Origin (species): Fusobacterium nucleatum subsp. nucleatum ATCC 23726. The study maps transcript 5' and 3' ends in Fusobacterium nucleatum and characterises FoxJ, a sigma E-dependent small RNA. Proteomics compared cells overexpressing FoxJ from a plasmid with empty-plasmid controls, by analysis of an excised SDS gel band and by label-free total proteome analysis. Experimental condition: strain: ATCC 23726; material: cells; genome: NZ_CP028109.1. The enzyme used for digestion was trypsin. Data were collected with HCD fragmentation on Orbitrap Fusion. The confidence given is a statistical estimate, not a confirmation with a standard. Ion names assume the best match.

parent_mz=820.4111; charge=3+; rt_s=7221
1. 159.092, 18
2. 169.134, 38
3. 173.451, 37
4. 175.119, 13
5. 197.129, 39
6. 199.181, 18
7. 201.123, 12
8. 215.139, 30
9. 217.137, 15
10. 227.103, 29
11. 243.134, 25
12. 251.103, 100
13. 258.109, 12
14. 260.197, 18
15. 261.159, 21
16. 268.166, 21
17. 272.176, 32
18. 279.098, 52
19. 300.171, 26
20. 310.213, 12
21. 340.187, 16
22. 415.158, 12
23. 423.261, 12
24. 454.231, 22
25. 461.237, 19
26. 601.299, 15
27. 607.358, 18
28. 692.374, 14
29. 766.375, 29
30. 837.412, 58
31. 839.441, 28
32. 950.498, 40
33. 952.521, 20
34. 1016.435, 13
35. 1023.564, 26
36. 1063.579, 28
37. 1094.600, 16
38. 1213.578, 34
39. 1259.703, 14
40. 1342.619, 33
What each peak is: y2 +LK = 260.20 | y3 +Y = 423.26 | y6 +NND = 766.38 | y7 +A = 837.41 | y8 +I = 950.50 | y9 +I = 1063.58 | y11 +PV = 1259.70 | b2 +DY = 279.10 | a2 = 251.10 | int PVI = 310.21 | int PEL = 340.19 | int PELN = 454.23 | int PELNF = 601.30
Call: DYAPELNFYSPVIIANNDYLK
ID confidence: 0.90
Modifications: none | Chemical formula: C115H167N25O35 | Cleavages seen: 8 of 20 | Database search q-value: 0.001 | From protein: NMT1/THI5-like protein (HMPREF0397_0386, D5RB01) | Protein's organism: Fusobacterium nucleatum | Observed mass: 2458.211 Da | Residues whose order the peaks leave open: D1-Y2, A3-S10, P11-V12, N16-D18, L20-K21
Looks chimeric with: GGAGGDEAALFAADLFR/2 at m/z 819.40, with y1 = 175.12 | b6 = 415.16 | y6 = 692.37 | y7 = 839.44 | y8 = 952.52 | y9 = 1023.56 | y10 = 1094.60